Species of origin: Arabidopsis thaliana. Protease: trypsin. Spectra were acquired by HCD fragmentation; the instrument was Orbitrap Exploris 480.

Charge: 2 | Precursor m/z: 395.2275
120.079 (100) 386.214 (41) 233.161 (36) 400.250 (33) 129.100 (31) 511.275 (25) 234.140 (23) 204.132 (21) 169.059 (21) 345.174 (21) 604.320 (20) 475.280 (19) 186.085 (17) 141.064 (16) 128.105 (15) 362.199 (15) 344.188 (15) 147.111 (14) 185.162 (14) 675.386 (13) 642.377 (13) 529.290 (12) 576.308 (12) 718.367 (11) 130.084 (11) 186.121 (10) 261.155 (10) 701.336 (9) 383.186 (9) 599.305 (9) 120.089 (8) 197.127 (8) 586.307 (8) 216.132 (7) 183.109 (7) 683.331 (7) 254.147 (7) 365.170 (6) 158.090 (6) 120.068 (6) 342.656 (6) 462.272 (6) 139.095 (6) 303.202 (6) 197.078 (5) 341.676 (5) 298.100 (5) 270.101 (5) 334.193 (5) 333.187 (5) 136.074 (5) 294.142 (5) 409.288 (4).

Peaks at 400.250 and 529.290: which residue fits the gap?
The difference is 129.040, which corresponds to glutamate (E), residue mass 129.043.

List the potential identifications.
{"FLEPVGK": "confident"}

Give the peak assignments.
147.111 y1; 204.132 y2; 303.202 y3; 400.250 y4; 529.290 y5; 642.377 y6; 261.155 b2; 586.307 b5; 129.100 y1-H2O; 130.084 y1-NH3; 186.121 y2-H2O; 511.275 y5-H2O; 233.161 a2; 362.199 a3; 386.214 precursor-H2O^2; 254.147 int. PVG; 383.186 int. EPVG; 120.079 imm. F

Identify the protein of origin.
(thale cress) hypothetical protein (At2g36835, A0A178VTC0), residues 95 to 101.

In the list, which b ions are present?
b2 and b5.